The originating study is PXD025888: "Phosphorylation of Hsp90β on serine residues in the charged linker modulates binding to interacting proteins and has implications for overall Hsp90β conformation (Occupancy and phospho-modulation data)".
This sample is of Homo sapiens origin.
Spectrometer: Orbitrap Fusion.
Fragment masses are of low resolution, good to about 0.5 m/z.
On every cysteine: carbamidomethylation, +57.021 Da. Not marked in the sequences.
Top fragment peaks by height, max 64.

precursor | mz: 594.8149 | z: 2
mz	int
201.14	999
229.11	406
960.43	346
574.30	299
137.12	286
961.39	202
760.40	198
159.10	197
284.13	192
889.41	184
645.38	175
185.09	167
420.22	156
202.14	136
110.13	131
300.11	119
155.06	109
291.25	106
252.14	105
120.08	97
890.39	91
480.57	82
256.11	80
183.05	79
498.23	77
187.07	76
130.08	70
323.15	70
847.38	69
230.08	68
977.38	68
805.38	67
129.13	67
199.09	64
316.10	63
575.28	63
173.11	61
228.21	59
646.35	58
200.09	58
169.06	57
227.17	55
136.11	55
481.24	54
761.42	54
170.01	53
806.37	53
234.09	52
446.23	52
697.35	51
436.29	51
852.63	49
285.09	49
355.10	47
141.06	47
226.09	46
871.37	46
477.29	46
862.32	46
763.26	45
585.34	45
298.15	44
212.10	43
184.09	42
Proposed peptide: DLAEDAPWK(+8)K(+8)
P(correct): 0.99
Close rivals: none
Chemical formula: C41[13C]12H81N9[15N]4O17 | Precursor mass error: -0.4 ppm | Backbone bonds with an ion: 8 of 9 | Neutral mass: 1187.615 Da | Order not shown by the fragments: D1-L2
Ions assigned:
137.12: y1-H2O
155.06: y1
159.10: imm W
201.14: a2
229.11: b2
291.25: y2
300.11: b3
323.15: y5 2+
477.29: y3
574.30: y4
575.28: y4 isotope
645.38: y5
646.35: y5 isotope
760.40: y6
761.42: y6 isotope
871.37: y7-H2O
889.41: y7
890.39: y7 isotope
960.43: y8
961.39: y8 isotope